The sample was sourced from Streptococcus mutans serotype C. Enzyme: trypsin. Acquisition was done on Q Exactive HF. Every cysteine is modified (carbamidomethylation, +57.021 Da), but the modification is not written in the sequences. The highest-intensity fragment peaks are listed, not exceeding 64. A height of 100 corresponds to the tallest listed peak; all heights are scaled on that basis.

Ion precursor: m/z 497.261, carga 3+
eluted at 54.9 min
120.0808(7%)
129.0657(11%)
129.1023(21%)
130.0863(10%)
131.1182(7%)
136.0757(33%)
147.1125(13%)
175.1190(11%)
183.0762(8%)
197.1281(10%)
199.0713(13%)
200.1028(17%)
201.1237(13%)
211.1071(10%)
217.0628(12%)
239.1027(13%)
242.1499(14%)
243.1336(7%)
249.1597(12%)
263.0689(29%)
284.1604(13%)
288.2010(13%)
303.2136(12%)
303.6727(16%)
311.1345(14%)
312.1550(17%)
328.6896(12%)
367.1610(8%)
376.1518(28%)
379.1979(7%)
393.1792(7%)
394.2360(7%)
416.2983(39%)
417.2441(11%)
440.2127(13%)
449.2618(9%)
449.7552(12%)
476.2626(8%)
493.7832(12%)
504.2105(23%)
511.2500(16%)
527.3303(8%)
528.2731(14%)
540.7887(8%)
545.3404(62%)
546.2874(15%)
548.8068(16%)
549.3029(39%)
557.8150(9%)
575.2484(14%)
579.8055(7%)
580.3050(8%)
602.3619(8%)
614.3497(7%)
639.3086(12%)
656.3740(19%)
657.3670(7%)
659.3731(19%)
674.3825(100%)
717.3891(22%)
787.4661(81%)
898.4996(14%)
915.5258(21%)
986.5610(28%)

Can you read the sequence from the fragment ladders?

A precursor at m/z 497.261 with charge 3+ means a neutral mass of 1488.761 Da.

y ions read from the C-terminal end; the starting point is water plus a proton (19.018):
y1 147.1125: +128.0947 = K
y2 303.2136: +156.1011 = R
y3 416.2983: +113.0847 = L/I
y4 545.3404: +129.0421 = E
y5 674.3825: +129.0421 = E
y6 787.4661: +113.0836 = L/I
y7 915.5258: +128.0597 = Q
y8 986.5610: +71.0352 = A
Mass difference, last y ion to MH+: 503.21 = an unresolved gap

Reading from the N-terminal end, the b series starts at a proton (1.007):
b2 263.0689: +262.0616 = tentatively D + M(+15.99), or M + M, order unknown
b3 376.1518: +113.0829 = L/I
b4 504.2105: +128.0587 = Q
b5 575.2484: +71.0379 = A

Combined: [262.0616 Da]LQAQLEELRK. These steps give only the mass of each gap. Read L as L or I.

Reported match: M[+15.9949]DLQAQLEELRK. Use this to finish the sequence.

The gap of 262.0616 is M[+15.9949]D, calculated 262.062.
Whole peptide: calculated 1488.761 Da, measured 1488.761.

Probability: 99%
Ion assignments: {"y5": 674.3825, "y6": 787.4661, "y4": 545.3404, "y3": 416.2983, "y9-NH3^2": 549.3029, "b2": 263.0689, "b3": 376.1518, "y8": 986.5610, "b4": 504.2105, "y1-H2O": 129.1023, "y7": 915.5258, "y5-H2O": 656.3740, "b3-CH4SO": 312.1550, "int. QA": 200.1028, "y9-H2O^2": 548.8068, "b5-CH4SO": 511.2500, "int. EELR": 528.2731, "y7-NH3": 898.4996, "b5": 575.2484, "int. LQ": 242.1499, "y1": 147.1125, "b4-CH4SO": 440.2127, "b2-CH4SO": 199.0713, "y5-H2O^2": 328.6896, "y2": 303.2136, "y7-NH3^2": 449.7552, "b6-CH4SO": 639.3086, "y8^2": 493.7832, "y1-NH3": 130.0863, "y9^2": 557.8150, "y7-H2O^2": 449.2618, "y4-H2O": 527.3303, "y6^2": 394.2360, "y10^2": 614.3497, "int. LE": 243.1336}